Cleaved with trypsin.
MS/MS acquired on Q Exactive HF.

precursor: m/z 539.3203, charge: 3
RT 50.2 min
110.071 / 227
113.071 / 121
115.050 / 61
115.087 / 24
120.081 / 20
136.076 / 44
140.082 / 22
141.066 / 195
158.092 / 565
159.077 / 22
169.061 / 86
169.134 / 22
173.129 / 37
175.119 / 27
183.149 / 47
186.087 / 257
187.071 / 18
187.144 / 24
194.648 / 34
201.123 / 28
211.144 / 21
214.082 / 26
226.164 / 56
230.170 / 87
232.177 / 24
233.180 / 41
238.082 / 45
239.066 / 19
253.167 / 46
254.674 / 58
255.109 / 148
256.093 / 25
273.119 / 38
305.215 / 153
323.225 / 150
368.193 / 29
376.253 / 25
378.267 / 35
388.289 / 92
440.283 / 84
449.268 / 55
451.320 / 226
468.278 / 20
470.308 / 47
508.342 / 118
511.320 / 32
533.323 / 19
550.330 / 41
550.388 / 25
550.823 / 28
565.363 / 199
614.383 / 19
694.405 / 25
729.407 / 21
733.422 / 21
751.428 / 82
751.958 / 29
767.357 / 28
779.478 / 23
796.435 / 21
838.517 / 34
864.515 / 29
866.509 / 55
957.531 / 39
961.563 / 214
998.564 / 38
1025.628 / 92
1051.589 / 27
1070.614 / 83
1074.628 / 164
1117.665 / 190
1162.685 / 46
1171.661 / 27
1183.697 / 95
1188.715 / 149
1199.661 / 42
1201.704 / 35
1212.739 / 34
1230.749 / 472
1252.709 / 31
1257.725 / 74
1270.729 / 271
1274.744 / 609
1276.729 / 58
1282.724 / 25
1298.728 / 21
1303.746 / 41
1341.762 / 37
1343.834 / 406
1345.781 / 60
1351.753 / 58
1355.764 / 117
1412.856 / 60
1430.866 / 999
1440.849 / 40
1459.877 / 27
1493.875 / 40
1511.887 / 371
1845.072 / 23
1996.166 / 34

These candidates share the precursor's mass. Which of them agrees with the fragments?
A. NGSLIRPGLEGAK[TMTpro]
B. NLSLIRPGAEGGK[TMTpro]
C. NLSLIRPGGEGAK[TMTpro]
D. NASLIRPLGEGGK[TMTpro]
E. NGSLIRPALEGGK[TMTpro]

(D)

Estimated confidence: firm, 99%
Peak assignments:
ion	m/z
y(11)	1430.866
a(2)	158.092
y(9)	1230.749
y(10)	1343.834
b(2)	186.087
y(1)	451.320
y(7)	961.563
y(3)	565.363
internal-AS-H2O	141.066
y(8)	1117.665
cleaved tag	305.215
b(3)-H2O	255.109
y(2)	508.342
b(2)-NH3	169.061
y(5)	751.428
internal-GG	115.050
y(11)-H2O	1412.856
y(2)^2+	254.674
y(1)^2+	226.164
internal-SLIR	470.308
internal-PL-CO	183.149
y(8)-H2O^2+	550.330
b(3)	273.119
internal-SL-CO	173.129
y(9)-H2O	1212.739
b(4)-H2O	368.193
y(6)	864.515
internal-SL	201.123
y(8)-NH3^2+	550.823
b(10)	1051.589
y(4)	694.405
b(3)-NH3	256.093
internal-AS	159.077
internal-PL	211.144
y(5)-H2O	733.422
internal-GE	187.071